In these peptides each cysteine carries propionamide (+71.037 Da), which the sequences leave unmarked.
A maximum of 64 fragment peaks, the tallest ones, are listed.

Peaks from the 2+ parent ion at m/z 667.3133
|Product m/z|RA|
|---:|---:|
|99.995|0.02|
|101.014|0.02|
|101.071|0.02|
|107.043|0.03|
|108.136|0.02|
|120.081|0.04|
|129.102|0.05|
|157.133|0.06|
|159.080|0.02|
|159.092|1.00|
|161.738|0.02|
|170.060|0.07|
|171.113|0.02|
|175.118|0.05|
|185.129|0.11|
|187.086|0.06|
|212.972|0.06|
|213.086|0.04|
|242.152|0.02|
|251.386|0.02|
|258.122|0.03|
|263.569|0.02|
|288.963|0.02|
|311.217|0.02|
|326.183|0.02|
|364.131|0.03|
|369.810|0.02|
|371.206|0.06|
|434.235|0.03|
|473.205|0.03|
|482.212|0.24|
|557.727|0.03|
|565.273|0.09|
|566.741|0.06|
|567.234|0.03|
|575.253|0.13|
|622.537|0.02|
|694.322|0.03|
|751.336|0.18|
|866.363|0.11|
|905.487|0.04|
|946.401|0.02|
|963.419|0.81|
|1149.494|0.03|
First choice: LAWPDGEMSTAR
Confidence: firm, 99%
PTMs: none; Elemental formula: C57H88N16O19S; Theoretical neutral mass: 1332.6132 Da; Mass error: -0.9 ppm; Intensity explained: 81%; Bonds covered: 8 of 11; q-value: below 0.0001; Taxon: Bos taurus; Neutral mass: 1332.612 Da
Annotated peaks:
a2	157.133
immonium W	159.092
y1	175.118
b2	185.129
int(PD)	213.086
int(AW)	258.122
b3	371.206
y4	434.235
y9-H2O²⁺	473.205
y9²⁺	482.212
y5	565.273
y10-NH3²⁺	566.741
y10²⁺	575.253
y6	694.322
y7	751.336
y8	866.363
y9-NH3	946.401
y9	963.419
y10	1149.494

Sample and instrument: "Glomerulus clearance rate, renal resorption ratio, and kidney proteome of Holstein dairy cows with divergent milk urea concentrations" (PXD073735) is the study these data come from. The origin of the sample is Bos taurus. Sample details: strain: German Holstein; material: kidney cortex and medulla; medium: total mixed ration, 15% crude protein. Protein cleavage by trypsin. The measurements were made on Q Exactive HF.